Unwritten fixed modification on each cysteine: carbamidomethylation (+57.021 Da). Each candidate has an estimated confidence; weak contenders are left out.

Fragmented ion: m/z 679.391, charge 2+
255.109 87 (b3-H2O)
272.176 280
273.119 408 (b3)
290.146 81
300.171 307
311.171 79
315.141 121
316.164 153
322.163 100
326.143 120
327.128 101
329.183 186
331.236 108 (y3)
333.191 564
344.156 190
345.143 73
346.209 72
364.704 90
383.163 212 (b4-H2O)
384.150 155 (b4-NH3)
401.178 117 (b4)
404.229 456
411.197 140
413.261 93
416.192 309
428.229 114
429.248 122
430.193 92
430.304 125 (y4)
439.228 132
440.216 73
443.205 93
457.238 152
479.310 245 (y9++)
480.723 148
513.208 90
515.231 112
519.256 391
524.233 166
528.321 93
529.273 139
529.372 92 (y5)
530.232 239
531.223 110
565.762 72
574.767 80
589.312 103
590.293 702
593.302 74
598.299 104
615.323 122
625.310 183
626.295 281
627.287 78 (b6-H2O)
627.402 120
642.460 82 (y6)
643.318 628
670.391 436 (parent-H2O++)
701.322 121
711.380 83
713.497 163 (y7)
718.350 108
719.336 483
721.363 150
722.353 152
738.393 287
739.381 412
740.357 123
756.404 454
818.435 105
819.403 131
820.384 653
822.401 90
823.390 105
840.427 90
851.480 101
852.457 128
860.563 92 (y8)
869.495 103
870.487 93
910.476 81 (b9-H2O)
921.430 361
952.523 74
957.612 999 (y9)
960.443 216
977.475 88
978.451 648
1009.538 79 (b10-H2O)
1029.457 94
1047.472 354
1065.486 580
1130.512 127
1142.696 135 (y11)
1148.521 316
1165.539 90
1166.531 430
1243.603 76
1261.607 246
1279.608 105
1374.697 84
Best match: QSGQPFALVVLAK (90%)
Modified residues: none
Backbone bonds with an ion: 9 of 12
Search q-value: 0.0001
Observed mass: 1356.767 Da
Order taken from the database: Q1-S2, L11-K13
Probably mixed in: INTQWLLTSGTTEANAWK (3+, m/z 678.68): 329.183 [b3], 333.191 [y2], 404.229 [y3], 589.312 [y5], 643.318 [b5], 718.350 [y6], 756.404 [b6], 819.403 [y7], 869.495 [b7], 977.475 [y9]

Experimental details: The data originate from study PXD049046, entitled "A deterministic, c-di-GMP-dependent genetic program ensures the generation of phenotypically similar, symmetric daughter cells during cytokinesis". Sample source (organism): Myxococcus xanthus. The protease used was trypsin. The instrument was Orbitrap Exploris 480, and the fragmentation method was HCD.